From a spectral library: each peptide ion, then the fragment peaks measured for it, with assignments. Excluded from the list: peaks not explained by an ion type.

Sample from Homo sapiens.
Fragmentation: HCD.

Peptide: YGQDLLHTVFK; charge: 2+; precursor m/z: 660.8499
101.072 : 20 (immonium Q)
110.072 : 10 (immonium H)
120.081 : 25 (immonium F)
129.103 : 28 (y1-H2O)
130.087 : 11 (y1-NH3)
136.076 : 100 (immonium Y)
147.113 : 39 (y1)
244.094 : 7 (int. QD)
294.181 : 40 (y2)
301.114 : 20 (int. GQD)
393.250 : 7 (y3)
446.165 : 6 (b4-H2O)
464.181 : 18 (b4)
486.775 : 7 (y8²⁺)
494.298 : 20 (y4)
541.808 : 7 (y9-H2O²⁺)
542.301 : 18 (y9-NH3²⁺)
631.356 : 30 (y5)
744.441 : 27 (y6)
857.526 : 18 (y7)
972.550 : 24 (y8)
Confidence: 0.99

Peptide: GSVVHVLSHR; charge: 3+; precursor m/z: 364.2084
110.072 : 42 (immonium H)
117.066 : 15 (a2)
127.050 : 2 (b2-H2O)
145.061 : 11 (b2)
157.108 : 2 (y1-H2O)
158.092 : 4 (y1-NH3)
159.113 : 28 (int. SV-CO)
171.149 : 12 (int. VV-CO)
175.119 : 39 (y1)
187.108 : 5 (int. SV)
199.145 : 1 (int. VV)
200.109 : 2 (y3²⁺)
209.140 : 35 (int. VH-CO)
225.098 : 5 (int. SH)
226.119 : 6 (b3-H2O)
237.135 : 71 (int. VH)
295.153 : 3 (y2-NH3)
312.177 : 8 (y2)
336.203 : 37 (int. VVH)
374.714 : 61 (y6²⁺)
381.199 : 3 (y3-H2O)
382.183 : 5 (y3-NH3)
399.210 : 38 (y3)
415.243 : 1 (y7-H2O²⁺)
423.235 : 2 (int. SVVH)
424.249 : 18 (y7²⁺)
435.273 : 4 (int. VVHV)
449.289 : 2 (int. VHVL)
452.259 : 3 (a5)
462.247 : 7 (b5-H2O)
473.784 : 6 (y8²⁺)
480.257 : 2 (b5)
494.284 : 6 (y4-H2O)
495.269 : 5 (y4-NH3)
512.294 : 100 (y4)
561.316 : 3 (b6-H2O)
593.352 : 3 (y5-H2O)
594.339 : 5 (y5-NH3)
611.363 : 100 (y5)
748.421 : 23 (y6)
Confidence: 0.99

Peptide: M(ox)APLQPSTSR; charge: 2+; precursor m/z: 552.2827
155.082 : 2 (b2-CH4SO)
175.120 : 5 (y1)
183.150 : 19 (int. PL-CO)
191.086 : 45 (a2)
211.145 : 15 (int. PL)
219.081 : 15 (b2)
262.153 : 1 (y2)
316.131 : 2 (b3)
329.171 : 7 (y6-H2O²⁺)
339.204 : 21 (int. PLQ)
363.200 : 1 (y3)
443.245 : 17 (y8²⁺)
450.232 : 4 (y4)
520.284 : 6 (p-CH4SO²⁺)
529.276 : 5 (y5-H2O)
530.261 : 6 (y5-NH3)
547.286 : 100 (y5)
657.332 : 6 (y6-H2O)
658.320 : 13 (y6-NH3)
675.346 : 27 (y6)
788.432 : 12 (y7)
868.463 : 1 (y8-NH3)
885.482 : 60 (y8)
956.521 : 2 (y9)
Confidence: 0.99

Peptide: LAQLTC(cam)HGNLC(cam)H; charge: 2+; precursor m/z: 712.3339
101.071 : 47 (immonium Q)
110.072 : 59 (immonium H)
133.043 : 12 (immonium C(cam))
138.066 : 3 (y1-H2O)
156.077 : 100 (y1)
157.134 : 22 (a2)
185.128 : 40 (b2)
200.103 : 12 (int. AQ)
214.154 : 3 (int. QL-CO)
242.150 : 9 (int. QL)
298.096 : 15 (y2-H2O)
313.186 : 41 (b3)
316.107 : 22 (y2)
422.211 : 3 (int. HGNL)
449.179 : 4 (y7²⁺)
499.697 : 4 (y8²⁺)
543.233 : 3 (y4)
556.243 : 3 (y9²⁺)
600.254 : 23 (y5)
611.265 : 13 (y10-H2O²⁺)
611.756 : 18 (y10-NH3²⁺)
620.272 : 5 (y10²⁺)
646.778 : 3 (y11-H2O²⁺)
655.784 : 15 (y11²⁺)
703.818 : 3 (p-NH3²⁺)
737.317 : 24 (y6)
824.407 : 4 (b7)
897.345 : 18 (y7)
995.459 : 5 (b9)
998.391 : 31 (y8)
1111.474 : 19 (y9)
1268.584 : 9 (b11)
Confidence: 0.99